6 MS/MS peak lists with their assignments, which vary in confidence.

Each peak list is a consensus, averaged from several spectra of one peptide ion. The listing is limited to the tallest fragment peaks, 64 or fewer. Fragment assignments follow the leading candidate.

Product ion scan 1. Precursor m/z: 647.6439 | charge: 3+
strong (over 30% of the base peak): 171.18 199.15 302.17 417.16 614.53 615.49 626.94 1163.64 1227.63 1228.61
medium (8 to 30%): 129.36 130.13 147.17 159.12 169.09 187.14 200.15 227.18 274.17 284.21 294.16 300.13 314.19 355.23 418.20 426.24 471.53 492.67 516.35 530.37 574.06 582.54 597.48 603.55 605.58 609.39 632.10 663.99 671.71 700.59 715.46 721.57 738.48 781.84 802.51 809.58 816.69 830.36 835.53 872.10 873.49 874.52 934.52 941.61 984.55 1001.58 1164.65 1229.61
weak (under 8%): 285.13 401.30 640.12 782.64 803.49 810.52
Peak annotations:
ion	m/z
y1	147.17
y2	294.16
y4	530.37
y6	715.46
y7	802.51
y8	873.49
y9	1001.58
y11	1227.63
y11^2+	614.53
y12^2+	663.99
y13^2+	721.57
y15^2+	872.10
b2	199.15
b3	314.19
y9-17	984.55
a2	171.18
immonium W	159.12
y7 isotope	803.49
y8 isotope	874.52
y11 isotope	1228.61
Peptide call: VVDWDVPEQASGQHVM[Oxidation]K (99%)
Modified residues: oxidation on M16
Explained intensity: 41%
Bonds covered: 12 of 16

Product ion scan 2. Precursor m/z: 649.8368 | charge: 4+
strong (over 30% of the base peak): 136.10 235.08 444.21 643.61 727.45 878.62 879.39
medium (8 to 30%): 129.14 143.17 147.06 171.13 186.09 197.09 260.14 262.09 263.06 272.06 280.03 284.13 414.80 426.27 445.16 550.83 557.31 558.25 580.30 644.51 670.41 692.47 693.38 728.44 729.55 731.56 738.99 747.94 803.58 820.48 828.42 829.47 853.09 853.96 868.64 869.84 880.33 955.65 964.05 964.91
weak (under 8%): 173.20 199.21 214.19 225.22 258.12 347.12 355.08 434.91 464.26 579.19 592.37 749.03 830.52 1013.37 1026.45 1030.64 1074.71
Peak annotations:
ion	m/z
y1	147.06
y2	260.14
y3	347.12
y4	444.21
y5	557.31
y6	670.41
y7	727.45
b16^2+	879.39
b18^2+	964.05
y1-18	129.14
y4-18	426.27
b16-18^2+	869.84
a2	235.08
immonium Y	136.10
y4 isotope	445.16
y5 isotope	558.25
Peptide call: VYGQTATTDHHSELTDIGIIPSLK (99%)
Modified residues: none
Explained intensity: 41%
Bonds covered: 8 of 23

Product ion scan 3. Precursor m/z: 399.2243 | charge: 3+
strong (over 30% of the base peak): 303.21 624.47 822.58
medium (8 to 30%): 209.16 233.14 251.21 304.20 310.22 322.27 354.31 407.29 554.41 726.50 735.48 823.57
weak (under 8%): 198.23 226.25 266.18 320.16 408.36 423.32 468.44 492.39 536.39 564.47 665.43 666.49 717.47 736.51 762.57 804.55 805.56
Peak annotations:
ion	m/z
y3	303.21
y6	624.47
y8	822.58
y9^2+	468.44
b6^2+	322.27
y5-17	536.39
y7-18^2+	354.31
y8-18	804.55
y8-17	805.56
b5-18	554.41
b7-18	762.57
a2	233.14
y8 isotope	823.57
Peptide call: YPIPTAHIAGR (80%)

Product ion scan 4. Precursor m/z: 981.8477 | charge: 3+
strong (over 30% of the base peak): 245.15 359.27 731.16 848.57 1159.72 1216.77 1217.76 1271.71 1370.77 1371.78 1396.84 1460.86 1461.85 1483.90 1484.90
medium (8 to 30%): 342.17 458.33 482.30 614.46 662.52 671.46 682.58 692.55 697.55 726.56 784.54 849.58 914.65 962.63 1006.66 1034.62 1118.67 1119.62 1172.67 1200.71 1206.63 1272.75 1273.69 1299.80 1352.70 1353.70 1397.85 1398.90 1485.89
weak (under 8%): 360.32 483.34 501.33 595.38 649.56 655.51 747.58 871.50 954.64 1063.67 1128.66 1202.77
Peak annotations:
ion	m/z
y3	359.27
y4	458.33
y7	848.57
y10	1159.72
y11	1216.77
y13	1460.86
y13^2+	731.16
b11	1200.71
b12	1271.71
b13	1370.77
b14	1483.90
y3-17	342.17
b13-18	1352.70
a11	1172.67
y12^2+ or b7-18	682.58
y3 isotope	360.32
y7 isotope	849.58
y11 isotope	1217.76
b12 isotope	1272.75
b13-18 isotope	1353.70
b13 isotope	1371.78
y13 isotope	1461.85
b14 isotope	1484.90
Peptide call: VSTEGLISHFEAVLPM[Oxidation]GPTIIYNVPSR (90%)
Modified residues: oxidation on M16
Explained intensity: 67%
Bonds covered: 9 of 26

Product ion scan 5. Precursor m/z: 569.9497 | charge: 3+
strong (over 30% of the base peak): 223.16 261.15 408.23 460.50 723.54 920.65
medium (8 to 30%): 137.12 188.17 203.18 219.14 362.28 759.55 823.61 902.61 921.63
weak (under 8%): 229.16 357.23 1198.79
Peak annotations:
ion	m/z
y6	723.54
y6^2+	362.28
y8^2+	460.50
y2-17	229.16
y3-17	357.23
y8-17	902.61
a2	223.16
Peptide call: YSMEFMPVVLHQAR (60%)

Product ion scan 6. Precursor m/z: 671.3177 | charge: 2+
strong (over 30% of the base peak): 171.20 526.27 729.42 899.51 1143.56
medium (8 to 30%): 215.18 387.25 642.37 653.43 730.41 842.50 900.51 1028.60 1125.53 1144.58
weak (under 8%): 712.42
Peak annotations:
ion	m/z
y6	642.37
y7	729.42
y8	842.50
y9	899.51
y10	1028.60
y11	1143.56
y5-17	526.27
y7-17	712.42
y11-18	1125.53
a2	171.20
y7 isotope	730.41
y9 isotope	900.51
y11 isotope	1144.58
Peptide call: VVDEGISVQDGSH (99%)
Modified residues: none
Explained intensity: 94%
Bonds covered: 6 of 12

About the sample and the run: Organism of origin: Zea mays. Fragment ions were generated by HCD. Fragment masses are of low resolution, good to about 0.5 m/z.